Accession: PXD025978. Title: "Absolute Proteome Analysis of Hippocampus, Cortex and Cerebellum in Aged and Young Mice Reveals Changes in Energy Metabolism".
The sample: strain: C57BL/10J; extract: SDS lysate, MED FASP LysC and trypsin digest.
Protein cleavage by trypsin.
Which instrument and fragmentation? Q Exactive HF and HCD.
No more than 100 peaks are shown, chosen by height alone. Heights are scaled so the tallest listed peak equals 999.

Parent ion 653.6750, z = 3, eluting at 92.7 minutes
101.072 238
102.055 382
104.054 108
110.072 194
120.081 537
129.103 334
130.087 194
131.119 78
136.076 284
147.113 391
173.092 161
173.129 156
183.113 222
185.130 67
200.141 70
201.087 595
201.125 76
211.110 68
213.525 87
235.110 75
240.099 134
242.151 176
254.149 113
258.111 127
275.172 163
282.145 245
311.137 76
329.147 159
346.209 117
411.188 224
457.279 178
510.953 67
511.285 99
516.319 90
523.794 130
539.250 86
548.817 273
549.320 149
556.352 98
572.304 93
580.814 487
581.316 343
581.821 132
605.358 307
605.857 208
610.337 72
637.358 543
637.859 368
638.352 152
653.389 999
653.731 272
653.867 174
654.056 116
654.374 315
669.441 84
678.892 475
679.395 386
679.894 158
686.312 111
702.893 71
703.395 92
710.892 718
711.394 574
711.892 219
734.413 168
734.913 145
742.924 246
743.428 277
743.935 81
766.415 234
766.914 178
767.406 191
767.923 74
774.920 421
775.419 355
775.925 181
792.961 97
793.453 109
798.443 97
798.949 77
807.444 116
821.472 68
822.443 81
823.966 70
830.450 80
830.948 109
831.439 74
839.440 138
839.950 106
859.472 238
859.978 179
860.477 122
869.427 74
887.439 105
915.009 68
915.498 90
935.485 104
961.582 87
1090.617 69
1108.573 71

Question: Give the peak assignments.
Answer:
ion	m/z
y1 +K	147.113
y3 +GA	275.172
y4 +A	346.209
y6 +GL	516.319
y11++	523.794
y12++ +N	580.814
y13++ +L	637.358
y14++ +F	710.892
y15++ +Q	774.920
y16++ +E	839.440
b2 +[-17.0265]-QV	211.110
b3 +A	282.145
b4 +E	411.188
b5 +Q	539.250
b6 +F	686.312
y1-H2O	129.103
y1-NH3	130.087
y2-H2O	200.141
y2-NH3	201.125
y12-CH4SO++	548.817
y12-NH3++	572.304
y13-CH4SO++	605.358
y14-CH4SO++	678.892
y15-CH4SO++	742.924
y15-NH3++	766.415
y16-CH4SO++	807.444
y18-H2O++	915.498
a2	183.113
a3	254.149
int. AE-CO	173.092
int. LA	185.130
int. AE	201.087
int. EQ-H2O	240.099
int. GLA	242.151
int. EQ	258.111
int. AEQ-H2O	311.137
int. AEQ	329.147
Q immonium	101.072
E immonium	102.055
M immonium	104.054
F immonium	120.081
y12-CH4SO++ isotope	549.320
y12++ isotope	581.316
y12++ 2nd isotope	581.821
y13-CH4SO++ isotope	605.857
y13++ isotope	637.859
y14-CH4SO++ isotope	679.395
y14-CH4SO++ 2nd isotope	679.894
y14++ isotope	711.394
y14++ 2nd isotope	711.892
y15-CH4SO++ isotope	743.428
y15-CH4SO++ 2nd isotope	743.935
y15-NH3++ isotope	766.914
y15++ isotope	775.419
y15++ 2nd isotope	775.925

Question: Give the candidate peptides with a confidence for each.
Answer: [-17.0265]-QVAEQFLNM[+15.9949]RGGLGLAGAK
Conf.: confident, 99%
Competing matches: none close

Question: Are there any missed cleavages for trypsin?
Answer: Uncut after R10; total 1.

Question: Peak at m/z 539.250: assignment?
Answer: The peak at m/z 539.250 comes from b5, that is, the first 5 residues (QVAEQ), charge 1+.

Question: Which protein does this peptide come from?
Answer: Cytochrome b-c1 complex subunit 2, mitochondrial (Uqcrc2, Q9DB77), residues 232 to 250.

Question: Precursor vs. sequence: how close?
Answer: The computed m/z is 653.6754; the error is therefore -0.6 ppm.